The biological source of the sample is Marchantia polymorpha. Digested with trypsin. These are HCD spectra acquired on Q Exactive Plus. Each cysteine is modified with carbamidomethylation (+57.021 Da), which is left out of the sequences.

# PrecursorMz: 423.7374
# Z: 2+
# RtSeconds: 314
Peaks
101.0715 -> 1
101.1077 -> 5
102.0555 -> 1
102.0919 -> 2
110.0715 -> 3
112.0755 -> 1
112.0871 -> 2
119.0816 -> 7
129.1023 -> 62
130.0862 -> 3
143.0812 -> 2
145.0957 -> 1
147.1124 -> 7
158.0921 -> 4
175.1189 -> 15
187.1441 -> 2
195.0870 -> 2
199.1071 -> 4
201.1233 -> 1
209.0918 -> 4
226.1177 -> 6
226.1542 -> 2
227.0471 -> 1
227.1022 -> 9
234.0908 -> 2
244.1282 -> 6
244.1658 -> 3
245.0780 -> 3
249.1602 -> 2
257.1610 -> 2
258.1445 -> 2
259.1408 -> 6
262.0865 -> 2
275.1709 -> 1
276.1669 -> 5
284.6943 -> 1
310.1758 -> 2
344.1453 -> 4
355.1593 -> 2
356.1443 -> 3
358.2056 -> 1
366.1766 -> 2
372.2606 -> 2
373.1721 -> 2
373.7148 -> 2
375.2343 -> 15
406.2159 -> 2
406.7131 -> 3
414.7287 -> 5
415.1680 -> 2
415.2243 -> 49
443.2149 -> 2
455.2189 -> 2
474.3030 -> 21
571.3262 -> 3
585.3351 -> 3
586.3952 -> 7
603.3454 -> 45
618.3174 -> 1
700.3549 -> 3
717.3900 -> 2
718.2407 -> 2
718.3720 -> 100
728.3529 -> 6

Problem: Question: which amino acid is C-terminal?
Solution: Arginine, symbol R.

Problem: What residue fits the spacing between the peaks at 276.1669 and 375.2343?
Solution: The gap comes to 99.0674. The residue that fits is valine (V), residue mass 99.0684.

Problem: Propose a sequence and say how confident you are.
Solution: KDEVVTR
Est. probability: 99%

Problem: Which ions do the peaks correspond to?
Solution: 175.1189 is y1, 276.1669 is y2, 375.2343 is y3, 474.3030 is y4, 603.3454 is y5, 718.3720 is y6, 244.1282 is b2, 373.1721 is b3, 158.0921 is y1-NH3, 259.1408 is y2-NH3, 358.2056 is y3-NH3, 585.3351 is y5-H2O, 700.3549 is y6-H2O, 226.1177 is b2-H2O, 227.1022 is b2-NH3, 355.1593 is b3-H2O, 356.1443 is b3-NH3, 101.1077 is a1, 414.7287 is parent-H2O++, 415.2243 is parent-NH3++, 201.1233 is int VT, 245.0780 is int DE, 344.1453 is int DEV, 443.2149 is int DEVV, 102.0555 is immonium E, 112.0871 is immonium R-NH3